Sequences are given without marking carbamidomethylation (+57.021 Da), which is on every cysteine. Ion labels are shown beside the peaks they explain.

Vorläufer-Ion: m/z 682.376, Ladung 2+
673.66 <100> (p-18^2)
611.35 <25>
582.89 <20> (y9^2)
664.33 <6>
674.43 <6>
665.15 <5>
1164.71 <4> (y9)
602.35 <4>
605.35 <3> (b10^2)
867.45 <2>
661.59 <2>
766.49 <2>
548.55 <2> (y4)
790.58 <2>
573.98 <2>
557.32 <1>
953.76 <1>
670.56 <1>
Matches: {"QAPNYEIINR[Label:13C(6)15N(4)]K[Label:13C(6)15N(2)]": 0.99}
Share of listed intensity explained: 69%
Protein: Proline dipeptidase (NWMN_1434, A0A0H3KCW8)
Position in protein: 62-72
Species: Staphylococcus aureus
Neutral mass: 1362.737 Da
Order taken from the database: Q1-A2, P3-I7, I8-R10

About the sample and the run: The specimen is from Staphylococcus aureus subsp. aureus str. Newman. Sample conditions: strain: Newman; material: cells; medium: chemically defined medium without methionine; treatment: methionine addition after methionine deprivation; dose: 10 mM methionine. The peptides come from proteins digested with trypsin. Fragment tolerance: 0.5 m/z.